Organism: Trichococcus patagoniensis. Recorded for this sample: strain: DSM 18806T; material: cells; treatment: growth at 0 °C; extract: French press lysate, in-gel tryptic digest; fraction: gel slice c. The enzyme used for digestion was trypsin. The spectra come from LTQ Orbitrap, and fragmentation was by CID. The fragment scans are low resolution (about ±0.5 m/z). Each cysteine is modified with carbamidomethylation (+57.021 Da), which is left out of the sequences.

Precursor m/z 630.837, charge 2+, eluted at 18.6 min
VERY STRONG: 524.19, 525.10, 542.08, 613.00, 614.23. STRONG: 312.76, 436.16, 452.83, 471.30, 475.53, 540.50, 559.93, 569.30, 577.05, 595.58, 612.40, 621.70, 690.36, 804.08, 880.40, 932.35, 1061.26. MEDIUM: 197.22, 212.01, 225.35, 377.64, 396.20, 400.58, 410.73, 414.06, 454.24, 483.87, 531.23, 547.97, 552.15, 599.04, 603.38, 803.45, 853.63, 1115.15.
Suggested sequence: AKEELGWTAQK [very likely, 90%]
Share of listed intensity explained: 16% | Bond coverage: 5 of 10 | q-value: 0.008 | Protein match: UDP-glucose 4-epimerase (C8U37_102143, A0A2T5IQG9) | Residues: 305-315 | Species: Trichococcus patagoniensis | Precursor neutral mass: 1259.659 Da
Peak assignments: y9^2 531.23, y10^2 595.58, prec-H2O^2 621.70, y6 690.36, y7 803.45, y8 932.35, y9 1061.26